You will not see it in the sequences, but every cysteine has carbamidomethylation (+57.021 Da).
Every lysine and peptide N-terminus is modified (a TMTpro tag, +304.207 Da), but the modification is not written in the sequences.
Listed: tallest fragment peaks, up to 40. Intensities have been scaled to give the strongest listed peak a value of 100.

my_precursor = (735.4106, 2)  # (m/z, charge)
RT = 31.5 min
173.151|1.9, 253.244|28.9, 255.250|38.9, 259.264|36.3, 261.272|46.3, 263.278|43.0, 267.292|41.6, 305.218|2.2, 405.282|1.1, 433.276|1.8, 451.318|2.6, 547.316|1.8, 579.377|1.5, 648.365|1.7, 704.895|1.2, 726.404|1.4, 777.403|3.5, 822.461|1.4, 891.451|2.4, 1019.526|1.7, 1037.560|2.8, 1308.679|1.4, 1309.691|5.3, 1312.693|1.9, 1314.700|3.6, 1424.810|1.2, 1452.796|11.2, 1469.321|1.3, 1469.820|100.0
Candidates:
1. QNTENQK | 0.90
Modifications: only the fixed ones; Theoretical neutral mass: 1468.8131 Da; Mass error: -4.4 ppm; Intensity explained: 32%; Bonds covered: 6 of 6; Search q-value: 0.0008; Stretches of unproven order: none
What each peak is: 405.28 [a1] | 433.28 [b1] | 451.32 [y1] | 547.32 [b2] | 579.38 [y2] | 648.37 [b3] | 726.40 [parent-H2O++] | 777.40 [b4] | 822.46 [y4] | 891.45 [b5] | 1019.53 [b6] | 1037.56 [y6] | 1469.82 [parent]

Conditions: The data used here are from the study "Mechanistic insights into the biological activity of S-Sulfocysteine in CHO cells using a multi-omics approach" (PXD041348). The sample material stems from Cricetulus griseus. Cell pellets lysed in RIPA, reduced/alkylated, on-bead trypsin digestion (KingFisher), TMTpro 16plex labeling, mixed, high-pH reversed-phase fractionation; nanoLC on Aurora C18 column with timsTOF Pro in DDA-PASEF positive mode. The sample: run type: fraction series; strain: CHO-K1 GS; material: cells; extract: tryptic peptides, high pH reversed-phase fraction; fraction: fraction 2. Peptides were generated by digestion with trypsin. Source instrument: timsTOF Pro.